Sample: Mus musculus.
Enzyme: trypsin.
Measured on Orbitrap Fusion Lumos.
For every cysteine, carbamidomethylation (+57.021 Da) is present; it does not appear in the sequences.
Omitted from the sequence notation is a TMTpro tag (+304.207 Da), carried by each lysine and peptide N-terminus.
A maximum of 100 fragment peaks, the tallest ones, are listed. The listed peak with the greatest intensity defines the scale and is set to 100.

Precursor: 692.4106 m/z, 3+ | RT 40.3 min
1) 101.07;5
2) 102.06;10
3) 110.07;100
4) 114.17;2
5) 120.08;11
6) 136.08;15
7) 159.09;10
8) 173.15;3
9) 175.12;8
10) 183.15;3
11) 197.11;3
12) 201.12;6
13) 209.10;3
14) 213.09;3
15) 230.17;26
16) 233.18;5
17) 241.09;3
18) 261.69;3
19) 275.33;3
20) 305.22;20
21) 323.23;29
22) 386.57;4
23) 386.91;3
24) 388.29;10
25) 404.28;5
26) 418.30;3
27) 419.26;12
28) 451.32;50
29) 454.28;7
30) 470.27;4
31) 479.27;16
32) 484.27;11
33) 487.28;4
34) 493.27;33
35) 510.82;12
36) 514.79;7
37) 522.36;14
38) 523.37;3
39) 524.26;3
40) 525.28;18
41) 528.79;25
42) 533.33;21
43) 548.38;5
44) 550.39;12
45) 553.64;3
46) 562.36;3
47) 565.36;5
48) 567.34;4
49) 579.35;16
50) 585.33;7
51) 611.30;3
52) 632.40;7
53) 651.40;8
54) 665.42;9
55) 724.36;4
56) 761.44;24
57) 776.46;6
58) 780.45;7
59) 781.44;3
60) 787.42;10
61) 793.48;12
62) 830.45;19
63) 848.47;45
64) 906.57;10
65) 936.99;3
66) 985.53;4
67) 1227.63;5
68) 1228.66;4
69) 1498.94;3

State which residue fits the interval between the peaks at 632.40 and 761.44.
Here the gap is 129.04, a match for glutamate (E) with its residue mass of 129.04.

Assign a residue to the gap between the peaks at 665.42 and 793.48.
The observed gap, 128.06, agrees with the residue mass of glutamine (Q), 128.06.

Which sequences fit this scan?
LDVESHAIIQDVK
Chance of being right: 99%

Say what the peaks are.
101.07: imm(Q)
102.06: imm(E)
110.07: imm(H)
209.10: int HA
305.22: cleaved tag
418.30: b1
451.32: y1
484.27: b6-H2O 2+
493.27: b6 2+
528.79: b7 2+
533.33: b2
550.39: y2
585.33: b8 2+
632.40: b3
665.42: y3
761.44: b4
793.48: y4
848.47: b5
906.57: y5
985.53: b6

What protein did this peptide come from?
Lysosomal-trafficking regulator (Lyst, P97412), residues 1894 to 1906.

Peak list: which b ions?
b1, b2, b3, b4, b5, b6, b7 and b8.